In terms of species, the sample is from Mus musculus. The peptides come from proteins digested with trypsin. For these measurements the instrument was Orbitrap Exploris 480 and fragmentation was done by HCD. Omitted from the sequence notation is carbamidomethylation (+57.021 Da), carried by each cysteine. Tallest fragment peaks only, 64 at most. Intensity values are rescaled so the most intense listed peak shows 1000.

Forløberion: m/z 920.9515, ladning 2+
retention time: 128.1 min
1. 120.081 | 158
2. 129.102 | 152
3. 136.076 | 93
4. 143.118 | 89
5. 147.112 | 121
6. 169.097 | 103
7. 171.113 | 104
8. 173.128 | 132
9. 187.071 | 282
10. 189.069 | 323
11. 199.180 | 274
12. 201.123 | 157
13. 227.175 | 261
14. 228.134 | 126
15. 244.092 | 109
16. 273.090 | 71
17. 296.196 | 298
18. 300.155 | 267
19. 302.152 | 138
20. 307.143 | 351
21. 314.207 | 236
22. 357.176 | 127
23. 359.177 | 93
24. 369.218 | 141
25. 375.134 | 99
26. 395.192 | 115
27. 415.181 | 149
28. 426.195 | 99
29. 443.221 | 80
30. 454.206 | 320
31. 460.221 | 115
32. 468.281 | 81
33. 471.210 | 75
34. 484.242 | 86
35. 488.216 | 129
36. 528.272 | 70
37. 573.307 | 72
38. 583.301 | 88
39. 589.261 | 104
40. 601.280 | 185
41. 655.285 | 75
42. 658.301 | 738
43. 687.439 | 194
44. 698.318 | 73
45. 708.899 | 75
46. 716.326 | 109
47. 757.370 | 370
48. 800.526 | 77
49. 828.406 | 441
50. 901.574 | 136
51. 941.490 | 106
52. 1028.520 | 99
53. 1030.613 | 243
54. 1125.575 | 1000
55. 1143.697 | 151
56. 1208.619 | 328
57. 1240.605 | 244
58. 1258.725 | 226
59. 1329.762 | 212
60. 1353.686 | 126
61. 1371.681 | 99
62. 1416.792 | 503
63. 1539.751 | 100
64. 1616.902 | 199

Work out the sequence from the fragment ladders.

Precursor m/z 920.9515 at 2+ works out to 1839.888 Da neutral mass.

The y series goes from the C-terminus, and its starting value is water plus a proton (19.018):
y1 147.112: +128.094 = K
y2 307.143: +160.031 = C(+57.02)
y3 454.206: +147.063 = F
y4 601.280: +147.074 = F
y5 658.301: +57.021 = G
y6 757.370: +99.069 = V
y7 828.406: +71.036 = A
y8 941.490: +113.084 = L/I
y9 1028.520: +87.030 = S
y10 1125.575: +97.055 = P
y12 1353.686: +228.111 = a gap that could be D + L/I, or E + V, or M + P
y? 1539.751: +186.065 = a gap that could be W, or A + D, or E + G
Last y ion to MH+: 301.14 = a gap that this step does not resolve

b series (read from the N-terminus; start 1.007, a proton):
b2 189.069: +188.062 = a gap that could be G + M, or S + T
b3 302.152: +113.083 = L/I
b4 359.177: +57.025 = G
b5 488.216: +129.039 = E
b7 716.326: +228.110 = a gap that could be D + L/I, or E + V, or M + P

Sequence with mass gaps: [188.062]LGE[228.110]PSLAVGFFCK. Any L could be I.

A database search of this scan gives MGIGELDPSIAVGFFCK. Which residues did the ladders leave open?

MG accounts for the 188.062 gap (calc. 188.062).
LD accounts for the 228.110 gap (calc. 228.111).
Its calculated mass is 1839.890 Da, and the precursor gives 1839.888.

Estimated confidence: 0.99
Annotated peaks: 147.11 y1, 307.14 y2, 454.21 y3, 601.28 y4, 658.30 y5, 757.37 y6, 828.41 y7, 941.49 y8, 1028.52 y9, 1125.58 y10, 1353.69 y12, 1539.75 y14, 189.07 b2, 302.15 b3, 359.18 b4, 488.22 b5, 716.33 b7, 129.10 y1-H2O, 698.32 b7-H2O, 460.22 a5, 143.12 internal GI-CO, 171.11 internal GI, 173.13 internal SI-CO, 187.07 internal GE, 201.12 internal SI, 228.13 internal GIG, 300.16 internal IGE, 357.18 internal GIGE, 415.18 internal GELD, 468.28 internal PSIAV, 120.08 Imm-F